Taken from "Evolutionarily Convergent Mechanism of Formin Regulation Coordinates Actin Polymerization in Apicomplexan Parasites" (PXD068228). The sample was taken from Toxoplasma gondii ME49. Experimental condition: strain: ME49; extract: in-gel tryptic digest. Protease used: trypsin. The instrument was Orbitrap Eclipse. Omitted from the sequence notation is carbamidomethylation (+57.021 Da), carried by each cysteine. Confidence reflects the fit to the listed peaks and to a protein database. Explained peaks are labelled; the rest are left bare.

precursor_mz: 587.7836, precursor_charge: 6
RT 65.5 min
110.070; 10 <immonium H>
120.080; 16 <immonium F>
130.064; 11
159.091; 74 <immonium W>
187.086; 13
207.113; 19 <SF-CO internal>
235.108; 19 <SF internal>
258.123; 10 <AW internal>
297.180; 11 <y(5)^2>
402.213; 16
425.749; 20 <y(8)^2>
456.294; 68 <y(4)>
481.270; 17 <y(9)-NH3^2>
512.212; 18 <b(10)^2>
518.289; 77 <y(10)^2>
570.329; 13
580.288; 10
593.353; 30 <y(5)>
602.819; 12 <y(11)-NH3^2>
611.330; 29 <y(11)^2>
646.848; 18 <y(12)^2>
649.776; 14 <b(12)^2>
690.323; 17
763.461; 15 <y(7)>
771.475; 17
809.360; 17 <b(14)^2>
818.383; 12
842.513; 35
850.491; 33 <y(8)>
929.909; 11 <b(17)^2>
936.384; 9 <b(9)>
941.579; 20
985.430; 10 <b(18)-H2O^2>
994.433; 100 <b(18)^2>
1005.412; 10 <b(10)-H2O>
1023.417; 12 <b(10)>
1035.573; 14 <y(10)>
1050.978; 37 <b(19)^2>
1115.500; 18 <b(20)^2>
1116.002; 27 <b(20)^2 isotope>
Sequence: VGHHSTSDDSFQYRPSGELEAWGQSGIHPIAR
Confidence: good, 90%
Could also be: nothing close
Modified residues: none
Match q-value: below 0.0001
Organism: Toxoplasma gondii